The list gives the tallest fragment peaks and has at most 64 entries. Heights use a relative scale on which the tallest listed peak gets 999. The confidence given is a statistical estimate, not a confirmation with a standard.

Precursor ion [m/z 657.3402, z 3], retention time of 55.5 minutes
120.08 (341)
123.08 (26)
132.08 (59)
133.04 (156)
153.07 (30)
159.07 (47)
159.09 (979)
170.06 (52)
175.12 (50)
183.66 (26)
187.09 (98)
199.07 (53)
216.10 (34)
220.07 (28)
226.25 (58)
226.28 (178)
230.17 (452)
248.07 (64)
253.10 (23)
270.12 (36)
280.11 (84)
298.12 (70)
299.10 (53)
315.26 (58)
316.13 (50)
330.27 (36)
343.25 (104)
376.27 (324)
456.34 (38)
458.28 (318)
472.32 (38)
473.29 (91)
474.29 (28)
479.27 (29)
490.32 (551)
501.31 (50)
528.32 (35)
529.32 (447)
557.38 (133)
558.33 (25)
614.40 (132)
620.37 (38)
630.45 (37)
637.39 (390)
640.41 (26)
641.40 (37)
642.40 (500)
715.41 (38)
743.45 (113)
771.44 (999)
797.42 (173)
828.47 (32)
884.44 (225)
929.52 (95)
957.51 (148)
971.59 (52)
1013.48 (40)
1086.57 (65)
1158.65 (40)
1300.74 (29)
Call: (tmt)-LDALEWESC(cam)FNK(tmt) [firm]
Modifications: a TMT 6/10/11-plex tag on the N-terminus, carbamidomethylation on C9 and a TMT 6/10/11-plex tag on K12 | Precursor error: -1.7 ppm | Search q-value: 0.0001 | From protein: Golgi-specific brefeldin A-resistance guanine nucleotide exchange factor 1 (GBF1, Q92538) | Location: 1581-1592 | Precursor neutral mass: 1968.999 Da | Residues the ladder does not order: none
Fragment matches: 771.44: b5, 159.09: Imm-W, 490.32: y2, 642.40: b4, 230.17: cleaved tag, 529.32: b3, 637.39: y3, 120.08: Imm-F, 376.27: y1, 458.28: b2, 884.44: y5, 797.42: y4, 133.04: Imm-C(cam), 614.40: a4, 743.45: a5, 343.25: b1, 473.29: y2-NH3, 298.12: int(EW-H2O), 1086.57: b7, 248.07: int(SC(cam)), 315.26: a1, 316.13: int(EW), 1013.48: y6, 220.07: int(SC(cam)-CO)

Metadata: Organism: Homo sapiens. Proteolytic enzyme: trypsin. Setup: Orbitrap Fusion, HCD.